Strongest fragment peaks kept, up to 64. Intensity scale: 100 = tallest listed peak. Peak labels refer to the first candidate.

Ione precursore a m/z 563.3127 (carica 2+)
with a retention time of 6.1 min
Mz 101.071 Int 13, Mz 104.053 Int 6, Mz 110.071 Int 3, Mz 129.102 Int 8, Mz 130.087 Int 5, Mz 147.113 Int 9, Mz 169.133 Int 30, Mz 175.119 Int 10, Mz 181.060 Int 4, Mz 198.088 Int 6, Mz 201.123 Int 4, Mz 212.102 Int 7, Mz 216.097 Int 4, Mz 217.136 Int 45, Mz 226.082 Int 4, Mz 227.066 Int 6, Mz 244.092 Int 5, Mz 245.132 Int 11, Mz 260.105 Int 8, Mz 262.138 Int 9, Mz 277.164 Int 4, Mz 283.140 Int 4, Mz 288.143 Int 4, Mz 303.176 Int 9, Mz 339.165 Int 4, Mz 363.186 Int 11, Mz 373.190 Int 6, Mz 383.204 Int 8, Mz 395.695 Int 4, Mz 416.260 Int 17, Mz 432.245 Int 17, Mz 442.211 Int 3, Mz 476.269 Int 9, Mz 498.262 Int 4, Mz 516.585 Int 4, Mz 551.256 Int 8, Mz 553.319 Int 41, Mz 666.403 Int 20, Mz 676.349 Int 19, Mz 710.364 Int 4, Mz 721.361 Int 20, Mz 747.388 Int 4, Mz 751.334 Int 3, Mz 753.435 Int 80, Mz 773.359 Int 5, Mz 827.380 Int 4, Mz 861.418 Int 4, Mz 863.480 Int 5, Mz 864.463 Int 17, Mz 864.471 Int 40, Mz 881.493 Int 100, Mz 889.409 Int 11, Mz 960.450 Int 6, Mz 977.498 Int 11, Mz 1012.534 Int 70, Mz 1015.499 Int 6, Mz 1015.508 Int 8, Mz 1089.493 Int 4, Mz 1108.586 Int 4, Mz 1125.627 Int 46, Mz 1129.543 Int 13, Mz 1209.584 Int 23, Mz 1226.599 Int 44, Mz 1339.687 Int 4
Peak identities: 175.119 = y1 +R | 303.176 = y2 +Q | 416.260 = y3 +L | 553.319 = y4 +H | 277.164 = y4²⁺ | 666.403 = y5 +L | 753.435 = y6 +S | 881.493 = y7 +Q | 1012.534 = y8 +M | 245.132 = b2 +IM | 373.190 = b3 +Q | 710.364 = b6 +SLH | 863.480 = y7-H2O | 864.471 = y7-NH3 | 432.245 = y7-H2O²⁺ | 498.262 = y8-NH3²⁺ | 442.211 = b4-H2O | 217.136 = a2 | 198.088 = int. QS-H2O | 201.123 = int. SL | 216.097 = int. QS | 260.105 = int. MQ | 101.071 = immonium Q | 104.053 = immonium M | 110.071 = immonium H
First choice: IMQSLHLQR [99%]
Modifications: none; Molecular formula: C48H84N16O13S; Mass error: -1.4 ppm; Matched intensity: 57%; Cleavages seen: 8 of 8; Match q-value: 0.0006

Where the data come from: Recorded for this sample: material: cells. The proteins had been digested by trypsin. The peptides were measured on Orbitrap Fusion Lumos.